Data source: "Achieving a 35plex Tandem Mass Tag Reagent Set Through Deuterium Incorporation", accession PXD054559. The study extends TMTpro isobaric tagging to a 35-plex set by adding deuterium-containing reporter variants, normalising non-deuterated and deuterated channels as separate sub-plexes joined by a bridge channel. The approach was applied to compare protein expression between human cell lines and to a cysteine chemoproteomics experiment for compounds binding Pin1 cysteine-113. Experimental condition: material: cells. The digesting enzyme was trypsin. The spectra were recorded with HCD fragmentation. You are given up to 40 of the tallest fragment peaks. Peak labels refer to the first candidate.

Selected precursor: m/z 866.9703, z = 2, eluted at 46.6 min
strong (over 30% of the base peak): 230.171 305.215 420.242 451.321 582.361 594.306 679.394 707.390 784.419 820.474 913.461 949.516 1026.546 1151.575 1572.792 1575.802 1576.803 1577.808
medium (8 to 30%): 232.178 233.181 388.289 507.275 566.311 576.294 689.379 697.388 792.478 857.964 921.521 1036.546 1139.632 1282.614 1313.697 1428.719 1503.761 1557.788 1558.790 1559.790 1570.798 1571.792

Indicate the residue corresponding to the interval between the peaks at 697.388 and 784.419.
Gap of 87.031 observed, consistent with residue mass 87.032 for serine (S).

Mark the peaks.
{"y1 +K[TMTpro]": 451.321, "y2 +M": 582.361, "y3 +D": 697.388, "y4 +S": 784.419, "y5 +E": 913.461, "y6 +L": 1026.546, "y7 +L": 1139.632, "y9 +SS": 1313.697, "b1 +[TMTpro]-D": 420.242, "b2 +S": 507.275, "b3 +S": 594.306, "b4 +L": 707.390, "b5 +L": 820.474, "b6 +E": 949.516, "b7 +S": 1036.546, "b8 +D": 1151.575, "b9 +M": 1282.614, "b3-H2O": 576.294, "b4-H2O": 689.379, "a3": 566.311, "a4": 679.394, "a5": 792.478, "a6": 921.521, "prec-H2O(2+)": 857.964, "intact tag": 305.215}

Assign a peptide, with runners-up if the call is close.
{"[TMTpro]-DSSLLESDMK[TMTpro]": "99%"}

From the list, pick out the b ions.
b1, b2, b3, b4, b5, b6, b7, b8 and b9.

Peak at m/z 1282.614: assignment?
m/z 1282.614 represents b9, namely the first 9 residues (DSSLLESDM), charge 1+.